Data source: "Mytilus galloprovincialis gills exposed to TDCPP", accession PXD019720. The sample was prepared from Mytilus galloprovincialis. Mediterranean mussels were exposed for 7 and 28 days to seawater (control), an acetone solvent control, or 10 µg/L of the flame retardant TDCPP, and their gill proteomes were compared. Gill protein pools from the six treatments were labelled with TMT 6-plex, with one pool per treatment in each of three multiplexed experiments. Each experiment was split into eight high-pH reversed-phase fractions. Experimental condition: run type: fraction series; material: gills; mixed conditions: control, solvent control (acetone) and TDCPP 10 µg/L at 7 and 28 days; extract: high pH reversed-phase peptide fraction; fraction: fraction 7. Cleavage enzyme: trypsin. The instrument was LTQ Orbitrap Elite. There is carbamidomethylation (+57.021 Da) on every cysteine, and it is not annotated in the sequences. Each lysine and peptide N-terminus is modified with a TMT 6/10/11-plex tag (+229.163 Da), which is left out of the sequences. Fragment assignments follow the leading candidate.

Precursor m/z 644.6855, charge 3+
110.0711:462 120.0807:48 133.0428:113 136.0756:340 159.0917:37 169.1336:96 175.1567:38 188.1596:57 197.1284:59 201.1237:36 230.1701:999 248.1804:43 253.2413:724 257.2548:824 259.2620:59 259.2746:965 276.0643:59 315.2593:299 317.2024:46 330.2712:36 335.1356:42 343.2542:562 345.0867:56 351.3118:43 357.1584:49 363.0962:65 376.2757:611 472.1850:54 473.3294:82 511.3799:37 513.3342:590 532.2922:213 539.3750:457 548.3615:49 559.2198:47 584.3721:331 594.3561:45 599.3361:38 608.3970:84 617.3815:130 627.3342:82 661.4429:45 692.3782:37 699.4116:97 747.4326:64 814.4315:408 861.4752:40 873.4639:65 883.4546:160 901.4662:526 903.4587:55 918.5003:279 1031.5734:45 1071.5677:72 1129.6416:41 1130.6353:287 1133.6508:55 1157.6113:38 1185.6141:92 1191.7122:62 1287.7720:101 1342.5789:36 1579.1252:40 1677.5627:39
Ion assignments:
y1	376.2757
y2	513.3342
y3	584.3721
y4	747.4326
y5	861.4752
y6	918.5003
y7	1031.5734
b1	343.2542
b3	539.3750
b4	699.4116
b5	814.4315
b6	901.4662
b8	1071.5677
b9	1185.6141
b6-H2O	883.4546
a1	315.2593
a3	511.3799
a6	873.4639
a9	1157.6113
internal-PV-CO	169.1336
internal-PV	197.1284
internal-SI	201.1237
internal-CD	276.0643
internal-GNY	335.1356
internal-CDS-H2O	345.0867
internal-PVC	357.1584
internal-CDS	363.0962
internal-PVCD	472.1850
internal-PVCDS	559.2198
H immonium	110.0711
C(cam) immonium	133.0428
Y immonium	136.0756
whole tag	230.1701
ID: IPVCDSIGNYAHK
Est. probability: 0.99
Alternatives: none
Modified residues: only the fixed ones
Theoretical neutral mass: 1931.0341 Da
Precursor mass error: +0.3 ppm
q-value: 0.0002